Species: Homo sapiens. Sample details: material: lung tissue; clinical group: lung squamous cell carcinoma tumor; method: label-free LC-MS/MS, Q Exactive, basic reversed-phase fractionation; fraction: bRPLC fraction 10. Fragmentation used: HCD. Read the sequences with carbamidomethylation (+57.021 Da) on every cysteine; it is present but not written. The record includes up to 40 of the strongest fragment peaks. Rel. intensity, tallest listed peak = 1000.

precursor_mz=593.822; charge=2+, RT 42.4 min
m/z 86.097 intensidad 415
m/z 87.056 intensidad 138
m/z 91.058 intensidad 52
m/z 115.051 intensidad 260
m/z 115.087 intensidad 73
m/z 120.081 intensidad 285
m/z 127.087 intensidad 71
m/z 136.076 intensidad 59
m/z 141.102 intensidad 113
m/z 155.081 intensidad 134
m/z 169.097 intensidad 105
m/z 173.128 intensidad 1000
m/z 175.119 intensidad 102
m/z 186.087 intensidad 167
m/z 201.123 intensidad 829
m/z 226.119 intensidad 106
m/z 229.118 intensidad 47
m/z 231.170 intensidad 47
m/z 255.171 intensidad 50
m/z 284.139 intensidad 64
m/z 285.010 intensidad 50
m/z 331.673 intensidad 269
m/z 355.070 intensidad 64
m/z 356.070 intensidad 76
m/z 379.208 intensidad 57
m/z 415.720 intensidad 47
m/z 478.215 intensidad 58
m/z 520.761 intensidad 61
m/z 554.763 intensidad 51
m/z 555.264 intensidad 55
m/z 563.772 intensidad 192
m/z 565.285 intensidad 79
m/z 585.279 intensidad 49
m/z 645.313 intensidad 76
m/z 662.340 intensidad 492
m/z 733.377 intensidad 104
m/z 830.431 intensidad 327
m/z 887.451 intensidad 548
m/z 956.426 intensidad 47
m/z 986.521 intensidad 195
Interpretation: SLVGPAPWGFR
Estimated probability: 0.99
Formula: C57H83N15O13 | Calculated mass: 1185.6295 Da | Matched intensity: 77% | Bonds covered: 8 of 10 | Protein: PDZ and LIM domain protein 5 (PDLIM5, Q96HC4) | Measured neutral mass: 1185.629 Da
Explained peaks: 86.097 [imm. L/I], 120.081 [imm. F], 127.087 [internal GP-CO], 141.102 [internal PA-CO], 155.081 [internal GP], 169.097 [internal PA], 173.128 [a2+], 175.119 [y1+], 201.123 [b2+], 226.119 [internal GPA], 284.139 [internal PW], 331.673 [y5++], 379.208 [y3+], 415.720 [y7++], 565.285 [y4+], 645.313 [y5-NH3+], 662.340 [y5+], 733.377 [y6+], 830.431 [y7+], 887.451 [y8+], 986.521 [y9+]